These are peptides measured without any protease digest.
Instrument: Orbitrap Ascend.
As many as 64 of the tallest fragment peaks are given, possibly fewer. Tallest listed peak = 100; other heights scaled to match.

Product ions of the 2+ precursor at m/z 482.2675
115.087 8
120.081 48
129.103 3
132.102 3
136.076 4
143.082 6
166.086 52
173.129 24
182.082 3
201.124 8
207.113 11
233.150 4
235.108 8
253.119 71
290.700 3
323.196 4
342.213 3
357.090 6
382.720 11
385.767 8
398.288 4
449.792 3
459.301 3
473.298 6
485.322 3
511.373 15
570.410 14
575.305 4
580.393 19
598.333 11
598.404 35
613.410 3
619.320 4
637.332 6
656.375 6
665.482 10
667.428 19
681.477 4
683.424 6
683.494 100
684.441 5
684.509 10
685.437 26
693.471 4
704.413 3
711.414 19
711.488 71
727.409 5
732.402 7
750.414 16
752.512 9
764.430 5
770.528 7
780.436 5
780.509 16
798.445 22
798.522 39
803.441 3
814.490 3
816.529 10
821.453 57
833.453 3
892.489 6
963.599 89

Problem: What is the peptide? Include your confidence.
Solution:
  AAALRDLSF	very strong

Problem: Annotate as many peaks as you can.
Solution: a2 115.087, imm F 120.081, b2 143.082, y1 166.086, b5-H2O++ 233.150, y2-H2O 235.108, y2 253.119, b6 598.333, y5-H2O 619.320, y5 637.332, a7 683.424, b7 711.414, y6-H2O 732.402, y6 750.414, b8-H2O 780.436, b8 798.445, y7-H2O 803.441, y7 821.453, y8 892.489